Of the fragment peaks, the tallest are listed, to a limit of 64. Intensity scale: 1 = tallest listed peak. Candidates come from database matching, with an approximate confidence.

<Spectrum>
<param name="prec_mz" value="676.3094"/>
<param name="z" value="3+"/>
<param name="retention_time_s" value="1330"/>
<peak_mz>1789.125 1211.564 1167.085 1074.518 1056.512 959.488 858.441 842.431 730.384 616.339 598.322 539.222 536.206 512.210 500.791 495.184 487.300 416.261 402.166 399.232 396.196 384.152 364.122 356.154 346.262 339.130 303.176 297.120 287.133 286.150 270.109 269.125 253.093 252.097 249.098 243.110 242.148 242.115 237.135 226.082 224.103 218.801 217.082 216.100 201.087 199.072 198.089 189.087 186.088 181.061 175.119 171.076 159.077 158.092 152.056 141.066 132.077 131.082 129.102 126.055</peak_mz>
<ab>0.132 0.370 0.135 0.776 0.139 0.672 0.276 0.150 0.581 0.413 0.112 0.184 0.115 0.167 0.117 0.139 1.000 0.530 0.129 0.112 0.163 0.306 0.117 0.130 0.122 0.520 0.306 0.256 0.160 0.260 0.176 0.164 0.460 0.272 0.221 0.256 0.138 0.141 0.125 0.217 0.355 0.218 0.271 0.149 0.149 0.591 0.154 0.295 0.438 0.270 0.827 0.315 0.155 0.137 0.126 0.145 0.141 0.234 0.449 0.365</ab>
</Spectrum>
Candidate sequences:
1) ESANQSAQHDTQNEALQR: almost certain
Mass error: -1.8 ppm; Intensity explained: 65%; Cleavages seen: 12 of 17; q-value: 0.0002; Precursor neutral mass: 2025.906 Da
Interpreted peaks:
ion	m/z
internal SA-CO	131.082
internal SA-H2O	141.066
y1-NH3	158.092
internal SA	159.077
y1	175.119
internal AN	186.088
a2	189.087
b2-H2O	199.072
internal EA	201.087
b2	217.082
internal LQ	242.148
internal NQ	243.110
internal HD	253.093
internal QSA-H2O	269.125
b3-H2O	270.109
y2-NH3	286.150
internal QSA	287.133
y2	303.176
b4-H2O	384.152
y3-NH3	399.232
b4	402.166
y3	416.261
y4	487.300
b5-H2O	512.210
y5-H2O	598.322
y5	616.339
y6	730.384
y7	858.441
y8	959.488
y9-H2O	1056.512
y9	1074.518
y10	1211.564

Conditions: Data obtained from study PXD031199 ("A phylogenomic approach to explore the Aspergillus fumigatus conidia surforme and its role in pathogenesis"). Sample conditions: material: conidial surface peptides (trypsin shaving); medium: potato dextrose agar. Proteins were cut into peptides with trypsin. Note that the instrument was Q Exactive HF.